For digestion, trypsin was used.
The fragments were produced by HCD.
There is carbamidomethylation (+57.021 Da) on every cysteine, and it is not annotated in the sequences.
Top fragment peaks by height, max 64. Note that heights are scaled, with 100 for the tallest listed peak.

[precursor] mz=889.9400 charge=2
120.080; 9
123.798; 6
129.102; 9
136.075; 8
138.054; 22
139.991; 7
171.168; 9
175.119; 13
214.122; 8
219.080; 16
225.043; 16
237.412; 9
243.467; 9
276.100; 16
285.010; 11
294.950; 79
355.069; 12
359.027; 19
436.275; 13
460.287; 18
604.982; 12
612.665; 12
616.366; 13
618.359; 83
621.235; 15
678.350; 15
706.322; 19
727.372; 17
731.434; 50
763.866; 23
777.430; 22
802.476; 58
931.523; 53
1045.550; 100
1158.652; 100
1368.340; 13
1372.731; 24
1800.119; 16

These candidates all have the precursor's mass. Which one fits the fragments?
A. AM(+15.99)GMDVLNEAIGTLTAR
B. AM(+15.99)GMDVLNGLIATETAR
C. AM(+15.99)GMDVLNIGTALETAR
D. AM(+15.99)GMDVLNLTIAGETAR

Answer: A
How many b and y ions match? 12 for A, 8 for B, 8 for C and 8 for D.

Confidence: 0.98
Explained peaks: 175.12: y(1), 219.08: b(2), 276.10: b(3), 460.29: y(4), 618.36: y(6), 621.24: b(6), 678.35: y(13)-NH3(2+), 731.43: y(7), 802.48: y(8), 931.52: y(9), 1045.55: y(10), 1158.65: y(11), 1372.73: y(13)